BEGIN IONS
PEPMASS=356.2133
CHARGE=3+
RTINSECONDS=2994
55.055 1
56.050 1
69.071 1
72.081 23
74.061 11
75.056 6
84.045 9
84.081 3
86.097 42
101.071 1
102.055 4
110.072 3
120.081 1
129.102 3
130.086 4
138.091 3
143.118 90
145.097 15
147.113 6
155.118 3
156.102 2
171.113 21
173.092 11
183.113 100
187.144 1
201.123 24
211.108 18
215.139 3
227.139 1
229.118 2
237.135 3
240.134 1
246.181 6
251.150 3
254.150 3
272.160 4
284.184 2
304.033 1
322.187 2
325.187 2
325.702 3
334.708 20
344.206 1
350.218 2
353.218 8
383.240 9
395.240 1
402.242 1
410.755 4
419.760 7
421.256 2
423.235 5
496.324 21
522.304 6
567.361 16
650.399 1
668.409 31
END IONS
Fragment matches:
143.118: int(GI-CO)
86.097: imm(L/I)
668.409: y6+
201.123: a2+
72.081: imm(V)
496.324: y4+
171.113: int(GI)
334.708: y6++
211.108: b2-H2O+
567.361: y5+
145.097: int(TA-CO)
173.092: int(TA)
74.061: y1++
383.240: y3+
84.045: imm(E-H2O)
419.760: y8++
147.113: y1+
246.181: y2+
423.235: int(TALH)
102.055: a1+
130.086: y1-NH3+
272.160: int(GIT)
410.755: y8-H2O++
110.072: imm(H)
237.135: int(HV)
129.102: y1-H2O+
251.150: int(LH)
254.150: int(GIT-H2O)
84.081: imm(K-NH3)
325.702: y6-H2O++
215.139: int(IT)
350.218: int(LHV)
229.118: b2+
284.184: y5++
322.187: int(ALH)
421.256: int(ALHV)
187.144: int(IT-CO)
650.399: y6-H2O+
Proposed peptides:
- EVGITALHVK | 0.99
Modified residues: none
Monoisotopic mass: 1065.6182 Da
Backbone bonds with an ion: 7 of 9
Protein match: Small subunit ribosomal protein S14 (CNAG_05904, J9VUD6)
Location: 86-95
Organism: Cryptococcus neoformans

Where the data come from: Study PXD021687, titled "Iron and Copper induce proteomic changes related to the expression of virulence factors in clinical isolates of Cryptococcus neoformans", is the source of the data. Species: Cryptococcus neoformans VNI. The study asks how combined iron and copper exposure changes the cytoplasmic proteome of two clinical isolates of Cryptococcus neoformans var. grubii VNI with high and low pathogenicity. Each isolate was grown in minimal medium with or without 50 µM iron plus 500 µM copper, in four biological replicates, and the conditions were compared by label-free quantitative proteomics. Sample conditions: strain: clinical isolate 2807 (VNI); material: cytoplasmic protein extract of yeast cells; medium: minimal medium. Digestion of the proteins employed trypsin. Spectra from Q Exactive HF.